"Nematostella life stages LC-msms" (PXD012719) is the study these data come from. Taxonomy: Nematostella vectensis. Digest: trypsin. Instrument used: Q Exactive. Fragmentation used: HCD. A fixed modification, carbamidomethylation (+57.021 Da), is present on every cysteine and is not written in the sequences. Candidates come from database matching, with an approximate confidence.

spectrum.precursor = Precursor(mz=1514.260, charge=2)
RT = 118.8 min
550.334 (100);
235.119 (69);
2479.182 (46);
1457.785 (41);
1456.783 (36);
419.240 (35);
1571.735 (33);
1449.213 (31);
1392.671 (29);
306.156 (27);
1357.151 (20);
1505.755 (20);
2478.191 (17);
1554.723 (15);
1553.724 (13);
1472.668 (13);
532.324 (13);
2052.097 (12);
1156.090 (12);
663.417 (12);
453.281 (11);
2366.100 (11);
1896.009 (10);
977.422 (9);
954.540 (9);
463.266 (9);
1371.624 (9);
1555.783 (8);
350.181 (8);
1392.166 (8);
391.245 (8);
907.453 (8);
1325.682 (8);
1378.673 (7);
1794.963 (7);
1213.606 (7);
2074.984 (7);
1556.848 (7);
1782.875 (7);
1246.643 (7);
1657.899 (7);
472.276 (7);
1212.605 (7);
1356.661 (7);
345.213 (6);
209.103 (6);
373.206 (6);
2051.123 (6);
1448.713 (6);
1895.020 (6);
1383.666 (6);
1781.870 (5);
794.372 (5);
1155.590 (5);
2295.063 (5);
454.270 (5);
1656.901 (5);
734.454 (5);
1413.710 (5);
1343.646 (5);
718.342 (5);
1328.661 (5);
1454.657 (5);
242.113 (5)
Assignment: TTGIVMDSGDGVTHTVPIYEGYALPHAIL - weak; or TTGIVMDSGDGVTHTVPIYEGYALPHAII - weak
Observed mass: 3026.505 Da
Fragment matches (best match): HA internal at 209.10; PH internal at 235.12; b3-H2O at 242.11; PHA internal at 306.16; a4 at 345.21; b4 at 373.21; ALPH internal at 419.24; y4 at 453.28; b5-H2O at 454.27; b5 at 472.28; y5 at 550.33; y6 at 663.42; b7 at 718.34; y7 at 734.45; y9 at 954.54; b10 at 977.42; y22 2+ at 1155.59; y22 2+ iso1 at 1156.09; y11 at 1246.64; b26 2+ at 1356.66; b26 2+ iso1 at 1357.15; b14 at 1371.62; b27 2+ at 1392.17; b28 2+ at 1448.71; b15-H2O at 1454.66; y13 at 1456.78; y13 iso1 at 1457.79; b15 at 1472.67; prec-NH3 2+ at 1505.76; b16-H2O at 1553.72; b16-H2O iso1 at 1554.72; b16 at 1571.74; y15 at 1656.90; y15 iso1 at 1657.90; b18 at 1781.87; b18 iso1 at 1782.88; y17 at 1895.02; y17 iso1 at 1896.01; b24 at 2478.19; b24 iso1 at 2479.18